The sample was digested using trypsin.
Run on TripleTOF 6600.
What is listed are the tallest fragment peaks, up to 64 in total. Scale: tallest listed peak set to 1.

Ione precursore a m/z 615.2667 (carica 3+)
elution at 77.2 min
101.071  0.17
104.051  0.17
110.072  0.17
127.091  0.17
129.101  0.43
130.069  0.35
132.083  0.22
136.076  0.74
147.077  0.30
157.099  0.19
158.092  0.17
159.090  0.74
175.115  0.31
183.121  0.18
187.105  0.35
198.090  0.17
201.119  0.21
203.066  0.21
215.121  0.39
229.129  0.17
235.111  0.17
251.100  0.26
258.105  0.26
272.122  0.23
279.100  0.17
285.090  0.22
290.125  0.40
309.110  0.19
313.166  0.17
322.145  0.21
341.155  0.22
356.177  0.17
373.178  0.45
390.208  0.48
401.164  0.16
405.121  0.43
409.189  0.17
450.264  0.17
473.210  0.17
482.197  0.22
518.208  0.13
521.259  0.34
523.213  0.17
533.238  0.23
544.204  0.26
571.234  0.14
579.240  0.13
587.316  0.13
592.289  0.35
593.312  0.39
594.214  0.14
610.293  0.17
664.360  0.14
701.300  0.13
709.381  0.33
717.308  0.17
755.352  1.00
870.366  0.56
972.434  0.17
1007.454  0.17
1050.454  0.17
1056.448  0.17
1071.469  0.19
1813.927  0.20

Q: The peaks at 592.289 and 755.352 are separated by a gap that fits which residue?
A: The observed gap, 163.063, agrees with the residue mass of tyrosine (Y), 163.063.

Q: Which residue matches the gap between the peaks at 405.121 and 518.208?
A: Subtraction gives 113.087, which matches the residue mass of leucine or isoleucine (L/I) (113.084).

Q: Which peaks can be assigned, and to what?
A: 390.208 is y4 | 521.259 is y5 | 592.289 is y6 | 755.352 is y7 | 870.366 is y8 | 1056.448 is y9 | 405.121 is b4 | 518.208 is b5 | 717.308 is b7 | 158.092 is y1-NH3 | 229.129 is y2-NH3 | 373.178 is y4-NH3 | 147.077 is a2 | 101.071 is imm. Q | 104.051 is imm. M | 136.076 is imm. Y | 159.090 is imm. W

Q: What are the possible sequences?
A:
- SSDDLQAAWDYAMSGAR [99%]

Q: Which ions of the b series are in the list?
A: b4, b5 and b7.

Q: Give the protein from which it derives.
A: Formate-dependent phosphoribosylglycinamide formyltransferase (purT, Q8NM23), residues 174 to 190.